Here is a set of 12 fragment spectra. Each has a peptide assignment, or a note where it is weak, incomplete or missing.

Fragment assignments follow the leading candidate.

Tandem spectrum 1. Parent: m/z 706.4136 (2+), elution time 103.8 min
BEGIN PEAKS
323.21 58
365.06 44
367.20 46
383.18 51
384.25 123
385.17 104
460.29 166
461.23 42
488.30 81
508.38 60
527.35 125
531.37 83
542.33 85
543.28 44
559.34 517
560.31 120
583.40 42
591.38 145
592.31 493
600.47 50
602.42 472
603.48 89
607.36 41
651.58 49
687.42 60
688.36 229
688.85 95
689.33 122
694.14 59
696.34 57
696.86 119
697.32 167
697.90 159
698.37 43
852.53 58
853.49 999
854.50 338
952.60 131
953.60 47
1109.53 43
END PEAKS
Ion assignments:
  508.38 y2
  853.49 y5
  952.60 y6
  583.40 y8(2+)
  460.29 b4
  559.34 b5
  542.33 b5-NH3
  531.37 a5
  697.32 prec-H2O(2+)
  461.23 b4 13C
  560.31 b5 13C
  854.50 y5 13C
  953.60 y6 13C
Proposed sequence: FVNVVPTFGK[iTRAQ8plex], 0.60

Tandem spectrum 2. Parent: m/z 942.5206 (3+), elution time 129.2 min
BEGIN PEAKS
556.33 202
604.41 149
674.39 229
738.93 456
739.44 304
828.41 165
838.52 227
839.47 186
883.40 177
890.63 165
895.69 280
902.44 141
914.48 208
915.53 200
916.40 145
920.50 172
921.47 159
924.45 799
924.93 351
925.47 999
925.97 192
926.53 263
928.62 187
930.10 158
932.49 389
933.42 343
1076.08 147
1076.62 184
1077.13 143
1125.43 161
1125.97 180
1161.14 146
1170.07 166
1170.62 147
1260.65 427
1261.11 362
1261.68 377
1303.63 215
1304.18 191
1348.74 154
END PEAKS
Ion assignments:
  674.39 y6
  738.93 y11(2+)
  604.41 b3
  932.49 b6
  1348.74 b10
  1076.08 b15(2+)
  1303.63 y9-NH3
  914.48 b6-H2O
Proposed sequence: [iTRAQ8plex]-AEVNTIPGFDGVVK[iTRAQ8plex]DAEEAVR isolated at M+1, 0.60

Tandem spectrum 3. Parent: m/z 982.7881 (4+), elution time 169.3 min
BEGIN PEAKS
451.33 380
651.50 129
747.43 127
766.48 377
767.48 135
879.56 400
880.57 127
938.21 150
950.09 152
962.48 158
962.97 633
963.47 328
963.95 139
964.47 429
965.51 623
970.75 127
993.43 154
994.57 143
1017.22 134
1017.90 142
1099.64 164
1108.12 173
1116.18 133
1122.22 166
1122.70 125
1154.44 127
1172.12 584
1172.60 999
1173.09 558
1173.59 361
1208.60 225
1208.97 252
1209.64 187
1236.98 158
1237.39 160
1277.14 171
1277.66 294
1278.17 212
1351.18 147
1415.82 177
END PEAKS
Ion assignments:
  451.33 y1
  651.50 y3
  766.48 y4
  879.56 y5
  1099.64 y7
  1154.44 y17(2+)
  938.21 b13(2+)
  1108.12 b16(2+)
  1172.60 b17(2+)
  1277.66 b19(2+)
  1351.18 b20(2+)
  767.48 y4 13C
  880.57 y5 13C
Proposed sequence: [iTRAQ8plex]-WELLQQM[Oxidation]N[Deamidated]VGTRPINLEPIFQGYIDSLK[iTRAQ8plex], 0.30; else [iTRAQ8plex]-WELLQQ[Deamidated]M[Oxidation]NVGTRPINLEPIFQGYIDSLK[iTRAQ8plex], 0.15; else [iTRAQ8plex]-WELLQ[Deamidated]QM[Oxidation]NVGTRPINLEPIFQGYIDSLK[iTRAQ8plex], 0.15; else [iTRAQ8plex]-WELLQQM[Oxidation]NVGTRPINLEPIFQGYIDSLK[iTRAQ8plex] isolated at M+1, 0.10

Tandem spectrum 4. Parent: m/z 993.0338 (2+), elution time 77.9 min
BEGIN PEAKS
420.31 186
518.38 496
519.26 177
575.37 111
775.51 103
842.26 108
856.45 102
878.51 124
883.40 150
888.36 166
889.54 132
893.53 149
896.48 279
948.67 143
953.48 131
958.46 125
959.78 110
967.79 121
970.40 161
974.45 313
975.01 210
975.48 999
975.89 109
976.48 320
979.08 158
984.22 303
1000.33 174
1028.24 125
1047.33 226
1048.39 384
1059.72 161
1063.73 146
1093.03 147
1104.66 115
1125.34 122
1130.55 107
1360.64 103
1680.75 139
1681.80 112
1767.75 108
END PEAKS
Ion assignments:
  970.40 y6
  1130.55 b8
  1360.64 b10
  953.48 y6-NH3
  984.22 prec-H2O(2+)
Proposed sequence: K[iTRAQ8plex]AYGGAYDVMSSK[iTRAQ8plex], 0.75

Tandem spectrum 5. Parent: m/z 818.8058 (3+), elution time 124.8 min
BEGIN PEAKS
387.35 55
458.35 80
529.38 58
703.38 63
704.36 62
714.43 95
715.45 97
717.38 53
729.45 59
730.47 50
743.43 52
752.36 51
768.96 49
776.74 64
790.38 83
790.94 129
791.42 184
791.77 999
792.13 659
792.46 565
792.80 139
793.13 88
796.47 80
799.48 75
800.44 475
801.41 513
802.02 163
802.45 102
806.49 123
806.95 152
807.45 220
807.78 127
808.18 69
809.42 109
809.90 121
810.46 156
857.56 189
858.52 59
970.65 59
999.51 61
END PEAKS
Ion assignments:
  387.35 y3
  458.35 y4
  529.38 y5
  729.45 y7
  857.56 y8
  970.65 y9
  799.48 b11(2+)
  790.38 b11-H2O(2+)
  858.52 y8 13C
Proposed sequence: QYK[iTRAQ8plex]PVVYSNTIQSLAAIVR, 0.75

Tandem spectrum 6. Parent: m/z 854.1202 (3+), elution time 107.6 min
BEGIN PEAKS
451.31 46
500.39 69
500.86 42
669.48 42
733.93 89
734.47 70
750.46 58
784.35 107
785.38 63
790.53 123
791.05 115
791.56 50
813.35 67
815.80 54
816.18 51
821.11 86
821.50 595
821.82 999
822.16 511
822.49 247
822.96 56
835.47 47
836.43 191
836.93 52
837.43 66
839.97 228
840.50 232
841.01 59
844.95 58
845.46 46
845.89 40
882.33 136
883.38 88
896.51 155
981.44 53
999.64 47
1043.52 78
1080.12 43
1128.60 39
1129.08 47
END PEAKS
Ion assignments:
  882.33 y7
  981.44 y8
  999.64 b3
  500.39 b3(2+)
  733.93 b7(2+)
  790.53 b8(2+)
  840.50 b9(2+)
  1129.08 b14(2+)
  784.35 y7-H3PO4
  1080.12 b14-H3PO4(2+)
  821.82 prec-H3PO4(3+)
  883.38 y7 13C
Proposed sequence: [iTRAQ8plex]-YK[iTRAQ8plex]VPQLEIVPNS[Phospho]AEER, 0.80

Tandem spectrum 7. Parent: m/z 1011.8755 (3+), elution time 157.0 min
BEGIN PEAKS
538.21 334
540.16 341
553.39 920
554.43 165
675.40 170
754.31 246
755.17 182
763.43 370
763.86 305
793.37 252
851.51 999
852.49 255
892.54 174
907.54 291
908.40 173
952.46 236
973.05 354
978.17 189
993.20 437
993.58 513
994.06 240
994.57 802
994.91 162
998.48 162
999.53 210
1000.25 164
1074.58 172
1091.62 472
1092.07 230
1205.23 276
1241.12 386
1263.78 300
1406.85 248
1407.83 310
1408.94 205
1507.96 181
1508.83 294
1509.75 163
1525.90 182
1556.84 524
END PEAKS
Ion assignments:
  553.39 y5
  754.31 y7
  851.51 y8
  952.46 y9
  1525.90 y14
  763.43 y14(2+)
  1406.85 b10
  1507.96 b11
  1091.62 b17(2+)
  1241.12 b20(2+)
  1508.83 y14-NH3
  554.43 y5 13C
  852.49 y8 13C
  1509.75 y14-NH3 13C
Proposed sequence: [iTRAQ8plex]-LLYGESPWGVTPISFETPSNPPLAR isolated at M+1, 0.90
Mods: an iTRAQ 8-plex tag on the N-terminus
Theoretical neutral mass: 3031.5962 Da

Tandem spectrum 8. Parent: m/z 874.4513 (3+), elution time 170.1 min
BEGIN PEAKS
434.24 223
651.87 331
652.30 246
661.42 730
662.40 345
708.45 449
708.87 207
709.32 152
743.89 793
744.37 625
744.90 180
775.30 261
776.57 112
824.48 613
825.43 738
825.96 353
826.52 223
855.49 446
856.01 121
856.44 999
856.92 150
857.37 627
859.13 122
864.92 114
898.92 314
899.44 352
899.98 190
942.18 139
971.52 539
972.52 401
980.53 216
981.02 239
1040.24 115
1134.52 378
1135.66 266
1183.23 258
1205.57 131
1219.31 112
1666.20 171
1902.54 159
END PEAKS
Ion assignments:
  661.42 y5
  824.48 y6
  971.52 y7
  1134.52 y8
  1205.57 y9
  434.24 b1
  775.30 b4
  651.87 b9(2+)
  708.45 b10(2+)
  743.89 b11(2+)
  825.43 b12(2+)
  899.44 b13(2+)
  972.52 y7 13C
  1135.66 y8 13C
Proposed sequence: [iTRAQ8plex]-EPMIGVNQELAYFYPELFR isolated at M+1, 0.65; else [iTRAQ8plex]-EPMIGVN[Deamidated]QELAYFYPELFR, 0.20; else [iTRAQ8plex]-EPMIGVNQ[Deamidated]ELAYFYPELFR, 0.05

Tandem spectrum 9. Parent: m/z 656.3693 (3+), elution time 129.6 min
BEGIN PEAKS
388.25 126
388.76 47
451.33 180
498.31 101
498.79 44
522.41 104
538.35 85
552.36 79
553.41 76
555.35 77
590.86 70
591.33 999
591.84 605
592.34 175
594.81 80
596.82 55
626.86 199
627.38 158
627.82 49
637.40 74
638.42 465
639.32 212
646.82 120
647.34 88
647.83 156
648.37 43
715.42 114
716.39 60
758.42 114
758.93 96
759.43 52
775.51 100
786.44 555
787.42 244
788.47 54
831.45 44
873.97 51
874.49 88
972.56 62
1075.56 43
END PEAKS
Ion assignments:
  451.33 y1
  775.51 y4
  388.25 y4(2+)
  498.31 y6(2+)
  591.33 y7(2+)
  626.86 y8(2+)
  715.42 b6
  786.44 b7
  972.56 b8
  596.82 b10(2+)
  758.93 b13(2+)
  758.42 y4-NH3 or a7
  716.39 b6 13C
  787.42 b7 13C
Proposed sequence: IVEPYIAWGYPNLK[iTRAQ8plex], 0.85
Mods: an iTRAQ 8-plex tag on K14
Theoretical neutral mass: 1966.0871 Da

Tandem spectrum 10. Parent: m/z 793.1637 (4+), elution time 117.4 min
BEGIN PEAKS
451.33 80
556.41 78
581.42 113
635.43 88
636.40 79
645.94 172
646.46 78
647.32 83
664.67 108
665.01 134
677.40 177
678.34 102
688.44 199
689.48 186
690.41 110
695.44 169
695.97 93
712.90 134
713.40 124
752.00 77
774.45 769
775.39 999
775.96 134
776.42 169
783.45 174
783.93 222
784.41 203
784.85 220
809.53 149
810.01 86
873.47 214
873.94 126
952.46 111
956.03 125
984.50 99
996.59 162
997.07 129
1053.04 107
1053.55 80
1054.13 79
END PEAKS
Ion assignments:
  451.33 y1
  645.94 y5(2+)
  695.44 y6(2+)
  752.00 y7(2+)
  809.53 y8(2+)
  873.47 y9(2+)
  664.67 y11(3+)
  1053.04 y12(2+)
  952.46 b6
  647.32 b9(2+)
  712.90 b10(2+)
Proposed sequence: [iTRAQ8plex]-TSQN[Deamidated]SELNNMQDLVEDYK[iTRAQ8plex]K[iTRAQ8plex], 0.55; else [iTRAQ8plex]-TSQNSELNN[Deamidated]MQDLVEDYK[iTRAQ8plex]K[iTRAQ8plex], 0.15; else [iTRAQ8plex]-TSQ[Deamidated]NSELNNMQDLVEDYK[iTRAQ8plex]K[iTRAQ8plex], 0.15; else [iTRAQ8plex]-TSQNSELN[Deamidated]NMQDLVEDYK[iTRAQ8plex]K[iTRAQ8plex], 0.05

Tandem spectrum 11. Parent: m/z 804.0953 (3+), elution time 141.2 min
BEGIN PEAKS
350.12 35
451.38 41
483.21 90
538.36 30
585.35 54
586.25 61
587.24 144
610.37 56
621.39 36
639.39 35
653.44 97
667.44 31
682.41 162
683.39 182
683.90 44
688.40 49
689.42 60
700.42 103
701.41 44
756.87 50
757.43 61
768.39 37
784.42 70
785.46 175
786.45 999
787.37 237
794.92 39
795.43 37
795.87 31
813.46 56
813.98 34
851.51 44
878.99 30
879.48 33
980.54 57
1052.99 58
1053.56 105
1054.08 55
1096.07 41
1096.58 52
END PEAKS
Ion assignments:
  451.38 y1
  538.36 y2
  653.44 y3
  784.42 y4
  587.24 y7(2+)
  851.51 b5
  683.39 b11(2+)
  756.87 b12(2+)
  813.46 b13(2+)
  878.99 b14(2+)
Proposed sequence: [iTRAQ8plex]-AVNYVGAGTVEFIMDSK[iTRAQ8plex] isolated at M+1, 0.30; else [iTRAQ8plex]-AVN[Deamidated]YVGAGTVEFIMDSK[iTRAQ8plex], 0.25

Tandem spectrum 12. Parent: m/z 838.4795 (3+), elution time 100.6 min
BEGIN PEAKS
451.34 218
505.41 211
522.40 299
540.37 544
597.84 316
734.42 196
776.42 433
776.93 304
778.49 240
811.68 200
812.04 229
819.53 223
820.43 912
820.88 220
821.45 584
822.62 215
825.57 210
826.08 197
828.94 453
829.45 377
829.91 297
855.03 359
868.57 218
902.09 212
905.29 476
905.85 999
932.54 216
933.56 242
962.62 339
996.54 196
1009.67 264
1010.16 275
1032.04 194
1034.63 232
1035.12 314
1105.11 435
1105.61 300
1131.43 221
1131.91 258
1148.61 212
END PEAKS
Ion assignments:
  451.34 y1
  522.40 y2
  778.49 y4
  962.62 y6
  540.37 b4(2+)
  597.84 b5(2+)
  776.42 b8(2+)
  812.04 b9(2+)
  868.57 b10(2+)
  932.54 b11(2+)
  996.54 b12(2+)
  1032.04 b13(2+)
  505.41 y2-NH3
Proposed sequence: [iTRAQ8plex]-NK[iTRAQ8plex]LN[Deamidated]DLEDALQQAK[iTRAQ8plex], 0.65; else [iTRAQ8plex]-N[Deamidated]K[iTRAQ8plex]LNDLEDALQQAK[iTRAQ8plex], 0.35

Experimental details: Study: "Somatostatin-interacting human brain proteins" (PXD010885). Species: Homo sapiens. Affinity capture interactome study identifying human brain proteins that bind somatostatin. Biotinylated SST28, SST14 and a truncated control peptide (SST14Δ7–10) were used as baits on streptavidin beads with frontal lobe extracts from three non-dementia brains; eluates were iTRAQ 8-plex labelled and pooled for relative quantitation. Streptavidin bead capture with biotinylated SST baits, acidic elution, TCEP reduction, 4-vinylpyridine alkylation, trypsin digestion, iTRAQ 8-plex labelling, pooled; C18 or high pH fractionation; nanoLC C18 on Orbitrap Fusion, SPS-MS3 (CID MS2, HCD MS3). Conditions of this sample: material: brain frontal lobe extract; clinical group: non-dementia postmortem; extract: streptavidin affinity capture eluate with biotinylated somatostatin peptide baits; mixed baits: SST28, SST14, SST14Δ7–10 control. The protease here was trypsin. Spectra were recorded on Orbitrap Fusion ETD using CID fragmentation. Fragment tolerance: 0.5 m/z.